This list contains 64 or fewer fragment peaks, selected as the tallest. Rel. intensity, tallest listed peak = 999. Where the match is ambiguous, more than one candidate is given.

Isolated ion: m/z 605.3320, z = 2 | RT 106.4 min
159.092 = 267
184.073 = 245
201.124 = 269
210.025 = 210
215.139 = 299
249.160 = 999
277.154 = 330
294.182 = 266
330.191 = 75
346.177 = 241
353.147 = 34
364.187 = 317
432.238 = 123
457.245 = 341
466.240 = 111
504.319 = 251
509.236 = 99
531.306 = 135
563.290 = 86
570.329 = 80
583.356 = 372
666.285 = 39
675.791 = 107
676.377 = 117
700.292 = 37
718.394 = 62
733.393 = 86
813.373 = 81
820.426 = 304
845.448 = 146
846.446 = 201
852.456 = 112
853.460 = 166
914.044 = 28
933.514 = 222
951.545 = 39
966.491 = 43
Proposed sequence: YLLSYIYFK (prob. 99%)
Mods: none
Error: +1.1 ppm
Intensity explained: 46%
Bonds covered: 6 of 8
Measured neutral mass: 1208.649 Da
Cleavage: one end was not made by the enzyme
Order taken from the database: Y1-L2, F8-K9
Fragment matches: 294.182 y2 +FK | 457.245 y3 +Y | 570.329 y4 +I | 733.393 y5 +Y | 820.426 y6 +S | 933.514 y7 +L | 277.154 b2 +YL | 249.160 a2 | 346.177 int(LSY-H2O) | 364.187 int(LSY)

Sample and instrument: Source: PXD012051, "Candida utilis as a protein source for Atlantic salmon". The sample under study is from Salmo salar. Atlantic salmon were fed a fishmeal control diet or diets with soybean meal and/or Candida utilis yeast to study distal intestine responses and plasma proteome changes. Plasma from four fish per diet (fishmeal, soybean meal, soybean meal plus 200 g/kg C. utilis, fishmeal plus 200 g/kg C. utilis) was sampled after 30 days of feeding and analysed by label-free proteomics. Sample details: material: blood plasma. Proteolytic enzyme: trypsin. The mass spectrometer used for acquisition was Q Exactive.